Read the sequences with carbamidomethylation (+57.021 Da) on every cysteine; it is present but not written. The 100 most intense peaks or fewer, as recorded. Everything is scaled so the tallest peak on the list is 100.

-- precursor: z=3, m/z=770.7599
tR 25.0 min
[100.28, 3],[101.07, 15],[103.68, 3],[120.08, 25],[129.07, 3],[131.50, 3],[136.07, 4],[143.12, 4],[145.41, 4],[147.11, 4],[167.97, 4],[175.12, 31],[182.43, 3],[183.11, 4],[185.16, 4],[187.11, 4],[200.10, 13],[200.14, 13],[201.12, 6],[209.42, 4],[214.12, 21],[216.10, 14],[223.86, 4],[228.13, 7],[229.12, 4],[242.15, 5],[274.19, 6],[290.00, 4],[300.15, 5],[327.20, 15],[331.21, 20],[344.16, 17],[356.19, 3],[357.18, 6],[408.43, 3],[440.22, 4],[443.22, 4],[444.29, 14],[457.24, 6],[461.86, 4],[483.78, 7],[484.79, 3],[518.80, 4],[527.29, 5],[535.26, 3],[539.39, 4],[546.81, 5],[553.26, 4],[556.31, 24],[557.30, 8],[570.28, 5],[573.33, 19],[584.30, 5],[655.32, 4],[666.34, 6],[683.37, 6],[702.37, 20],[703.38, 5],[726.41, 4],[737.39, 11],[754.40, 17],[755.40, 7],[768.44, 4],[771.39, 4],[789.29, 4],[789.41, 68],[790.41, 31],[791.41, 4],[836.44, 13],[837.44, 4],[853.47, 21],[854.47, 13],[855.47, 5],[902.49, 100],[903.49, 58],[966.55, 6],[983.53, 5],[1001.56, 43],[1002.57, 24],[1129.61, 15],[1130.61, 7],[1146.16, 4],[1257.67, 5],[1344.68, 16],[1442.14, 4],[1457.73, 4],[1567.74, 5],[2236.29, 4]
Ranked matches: {"VNLQDIAVISGAQVISEELGVR": "99%"}
Modified residues: none
Theoretical neutral mass: 2309.2591 Da
Share of listed intensity explained: 82%
Backbone bonds with an ion: 18 of 21
Protein's organism: Dictyostelium discoideum
Precursor neutral mass: 2309.258 Da
Order taken from the database: V1-N2, Q4-D5, G11-A12
Marked peaks: 101.07 imm(Q); 129.07 int GA; 175.12 y1; 183.11 int IS-H2O; 200.10 int AQ; 200.14 int NL-CO; 201.12 int IS; 214.12 b2; 216.10 int SGA; 228.13 int NL; 229.12 int DI; 242.15 int LQ; 274.19 y2; 300.15 int DIA; 327.20 b3; 331.21 y3; 344.16 int SGAQ; 356.19 int NLQ; 357.18 int LQD; 444.29 y4; 553.26 b5-NH3; 556.31 y5-NH3; 570.28 b5; 573.33 y5; 666.34 b6-NH3; 683.37 b6; 702.37 y6; 703.38 y6 iso1; 726.41 a7; 737.39 b7-NH3; 754.40 b7; 755.40 b7 iso1; 789.41 y7; 790.41 y7 iso1; 791.41 y7 iso2; 836.44 b8-NH3; 837.44 b8-NH3 iso1; 853.47 b8; 854.47 b8 iso1; 855.47 b8 iso2; 902.49 y8; 903.49 y8 iso1; 966.55 b9; 983.53 y19-H2O^2; 1001.56 y9; 1002.57 y9 iso1; 1129.61 y10; 1130.61 y10 iso1; 1257.67 y12; 1344.68 y13

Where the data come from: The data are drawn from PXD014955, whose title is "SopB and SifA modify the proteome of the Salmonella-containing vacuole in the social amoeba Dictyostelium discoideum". Species listed for the study: Dictyostelium discoideum and Salmonella enterica subsp. enterica serovar Typhimurium str. 14028S. Sample conditions: fraction: gel slice 5. The peptides come from proteins digested with trypsin. The instrument was Q Exactive, and the fragmentation method was HCD.